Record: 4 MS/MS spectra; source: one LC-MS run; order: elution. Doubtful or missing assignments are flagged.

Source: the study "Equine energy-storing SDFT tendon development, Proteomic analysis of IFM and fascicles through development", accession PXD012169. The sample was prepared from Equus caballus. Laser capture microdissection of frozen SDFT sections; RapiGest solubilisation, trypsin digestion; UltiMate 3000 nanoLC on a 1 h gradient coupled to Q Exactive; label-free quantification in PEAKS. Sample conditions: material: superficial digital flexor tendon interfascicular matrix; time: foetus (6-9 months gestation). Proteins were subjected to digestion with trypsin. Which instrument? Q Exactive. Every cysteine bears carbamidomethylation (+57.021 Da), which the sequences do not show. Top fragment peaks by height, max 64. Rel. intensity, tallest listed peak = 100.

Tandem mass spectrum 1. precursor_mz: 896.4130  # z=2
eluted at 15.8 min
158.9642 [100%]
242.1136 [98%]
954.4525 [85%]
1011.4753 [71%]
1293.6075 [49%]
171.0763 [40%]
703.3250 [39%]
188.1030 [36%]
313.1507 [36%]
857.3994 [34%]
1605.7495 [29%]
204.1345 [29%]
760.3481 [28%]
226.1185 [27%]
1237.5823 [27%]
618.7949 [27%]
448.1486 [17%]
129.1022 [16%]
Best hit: GP(ox)SGPQGPSGPPGP(ox)AGEEGK 20%; alternatively GPSGP(ox)QGPSGPPGP(ox)AGEEGK 5%; alternatively GPSGPQGP(ox)SGPPGP(ox)AGEEGK 5%
Identified fragments, assuming the first: 204.1345 -> y2; 703.3250 -> y7; 760.3481 -> y8; 857.3994 -> y9; 954.4525 -> y10; 1011.4753 -> y11; 171.0763 -> b2; 129.1022 -> y1-H2O; 226.1185 -> internal PQ; 242.1136 -> internal SGP

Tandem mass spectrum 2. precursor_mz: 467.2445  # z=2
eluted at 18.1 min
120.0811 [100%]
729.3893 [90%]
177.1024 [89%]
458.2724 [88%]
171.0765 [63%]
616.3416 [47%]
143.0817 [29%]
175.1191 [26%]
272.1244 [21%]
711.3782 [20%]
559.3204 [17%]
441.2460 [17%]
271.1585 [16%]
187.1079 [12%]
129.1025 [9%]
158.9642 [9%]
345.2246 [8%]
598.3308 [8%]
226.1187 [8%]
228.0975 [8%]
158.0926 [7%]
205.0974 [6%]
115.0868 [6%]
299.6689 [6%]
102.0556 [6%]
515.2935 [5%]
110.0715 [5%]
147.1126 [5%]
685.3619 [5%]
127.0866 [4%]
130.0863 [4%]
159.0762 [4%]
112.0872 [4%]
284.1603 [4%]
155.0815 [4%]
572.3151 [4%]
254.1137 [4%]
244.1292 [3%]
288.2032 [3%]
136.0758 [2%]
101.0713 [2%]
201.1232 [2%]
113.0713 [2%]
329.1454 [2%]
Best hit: GFP(ox)GTP(ox)GLR 90%
PTMs: oxidation on P3 and oxidation on P6 | Intensity explained: 87% | Protein: Collagen type IV alpha 1 chain (COL4A1, A0A9L0SYP8)
Identified fragments: 175.1191 -> y1; 288.2032 -> y2; 345.2246 -> y3; 458.2724 -> y4; 559.3204 -> y5; 616.3416 -> y6; 729.3893 -> y7; 205.0974 -> b2; 158.0926 -> y1-NH3; 441.2460 -> y4-NH3; 271.1585 -> y5-H2O(2+); 598.3308 -> y6-H2O; 299.6689 -> y6-H2O(2+); 711.3782 -> y7-H2O; 177.1024 -> a2; 143.0817 -> internal P(ox)G-CO; 159.0762 -> internal GT; 171.0765 -> internal P(ox)G; 254.1137 -> internal P(ox)GT-H2O; 272.1244 -> internal P(ox)GT; 284.1603 -> internal P(ox)GL; 329.1454 -> internal GTP(ox)G; 112.0872 -> immonium R-NH3; 120.0811 -> immonium F

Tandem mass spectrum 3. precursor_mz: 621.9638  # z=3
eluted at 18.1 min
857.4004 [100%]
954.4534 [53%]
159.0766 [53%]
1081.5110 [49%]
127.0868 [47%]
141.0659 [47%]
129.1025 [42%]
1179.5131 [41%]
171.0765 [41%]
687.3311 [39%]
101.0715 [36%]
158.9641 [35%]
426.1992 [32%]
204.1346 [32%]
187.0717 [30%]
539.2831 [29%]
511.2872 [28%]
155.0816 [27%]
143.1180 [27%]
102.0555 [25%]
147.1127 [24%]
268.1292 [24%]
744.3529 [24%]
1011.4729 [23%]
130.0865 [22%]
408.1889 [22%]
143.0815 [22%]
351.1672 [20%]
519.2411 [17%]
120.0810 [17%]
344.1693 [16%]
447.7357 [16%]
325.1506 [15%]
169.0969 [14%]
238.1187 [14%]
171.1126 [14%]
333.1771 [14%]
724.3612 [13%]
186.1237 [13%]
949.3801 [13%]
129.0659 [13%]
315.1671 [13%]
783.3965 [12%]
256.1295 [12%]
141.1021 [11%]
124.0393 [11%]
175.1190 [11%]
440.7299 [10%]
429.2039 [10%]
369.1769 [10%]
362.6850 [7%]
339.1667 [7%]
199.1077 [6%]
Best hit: GEP(ox)GPTGIQGPP(ox)GPAGEEGK 70%
Identified fragments: 147.1127 -> y1; 204.1346 -> y2; 333.1771 -> y3; 519.2411 -> y5; 687.3311 -> y7; 344.1693 -> y7(2+); 744.3529 -> y8; 857.4004 -> y9; 429.2039 -> y9(2+); 954.4534 -> y10; 1011.4729 -> y11; 187.0717 -> b2; 129.1025 -> y1-H2O; 130.0865 -> y1-NH3; 186.1237 -> y2-H2O; 315.1671 -> y3-H2O; 159.0766 -> a2; 238.1187 -> internal GPT-H2O; 256.1295 -> internal GPT; 268.1292 -> internal P(ox)GP; 325.1506 -> internal GPP(ox)G; 339.1667 -> internal P(ox)GPA; 369.1769 -> internal P(ox)GPT; 426.1992 -> internal P(ox)GPTG; 539.2831 -> internal P(ox)GPTGI; 101.0715 -> immonium Q; 102.0555 -> immonium E

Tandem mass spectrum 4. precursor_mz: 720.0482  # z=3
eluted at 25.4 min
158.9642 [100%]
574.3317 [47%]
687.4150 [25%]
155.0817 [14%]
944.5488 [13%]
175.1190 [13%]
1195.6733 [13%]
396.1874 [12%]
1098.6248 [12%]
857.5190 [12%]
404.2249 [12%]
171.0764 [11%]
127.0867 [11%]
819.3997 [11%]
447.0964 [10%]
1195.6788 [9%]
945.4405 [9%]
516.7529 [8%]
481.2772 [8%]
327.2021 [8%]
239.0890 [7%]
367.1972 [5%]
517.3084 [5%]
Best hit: GSP(ox)GPQGPP(ox)GVPGPSGLIGITGAR 30%
Identified fragments: 175.1190 -> y1; 404.2249 -> y4; 517.3084 -> y5; 574.3317 -> y6; 687.4150 -> y7; 857.5190 -> y9; 944.5488 -> y10; 1098.6248 -> y12; 1195.6788 -> y13; 945.4405 -> b11-H2O; 127.0867 -> internal GP-CO; 155.0817 -> internal GP; 171.0764 -> internal P(ox)G; 367.1972 -> internal PP(ox)GV; 396.1874 -> internal P(ox)GPQ